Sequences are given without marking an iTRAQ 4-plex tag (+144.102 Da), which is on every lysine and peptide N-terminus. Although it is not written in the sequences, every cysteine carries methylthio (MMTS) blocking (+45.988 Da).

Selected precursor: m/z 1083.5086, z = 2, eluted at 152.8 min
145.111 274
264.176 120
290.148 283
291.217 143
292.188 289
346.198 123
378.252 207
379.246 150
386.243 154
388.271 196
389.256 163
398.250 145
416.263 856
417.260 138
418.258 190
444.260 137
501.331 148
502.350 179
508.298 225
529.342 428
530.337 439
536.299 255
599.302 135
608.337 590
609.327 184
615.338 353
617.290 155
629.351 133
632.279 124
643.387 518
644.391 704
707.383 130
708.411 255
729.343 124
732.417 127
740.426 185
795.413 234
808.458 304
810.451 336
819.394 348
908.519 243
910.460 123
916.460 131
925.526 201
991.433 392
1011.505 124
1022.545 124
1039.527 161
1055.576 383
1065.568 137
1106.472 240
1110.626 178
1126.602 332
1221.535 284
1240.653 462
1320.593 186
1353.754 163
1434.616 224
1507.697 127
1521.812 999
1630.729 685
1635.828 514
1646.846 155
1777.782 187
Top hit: FPFPVNVDDGDMLIGDDR [90%]
Modifications: only the fixed ones | Calculated monoisotopic mass: 2165.0221 Da | Precursor mass error: -9.0 ppm | Cleavages seen: 8 of 17 | Taxon: Acidithiobacillus ferrooxidans | Precursor neutral mass: 2165.003 Da
Labelled peaks: {"y2": 290.148, "y7": 819.394, "y9": 991.433, "y10": 1106.472, "y12": 1320.593, "y13": 1434.616, "y15": 1630.729, "y16": 1777.782, "b3": 536.299, "b5": 732.417, "b4-H2O": 615.338, "a3": 508.298}

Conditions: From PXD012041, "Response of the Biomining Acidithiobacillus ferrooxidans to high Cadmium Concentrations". Species: Acidithiobacillus ferrooxidans ATCC 53993. Conditions of this sample: strain: ATCC 53993; material: cells; itraq mix: control (114), adapted to 100 mM CdSO4 (115), 60 min shock in 75 mM CdSO4 (116). Protease: trypsin. Measurements were performed with TripleTOF 5600 as the instrument.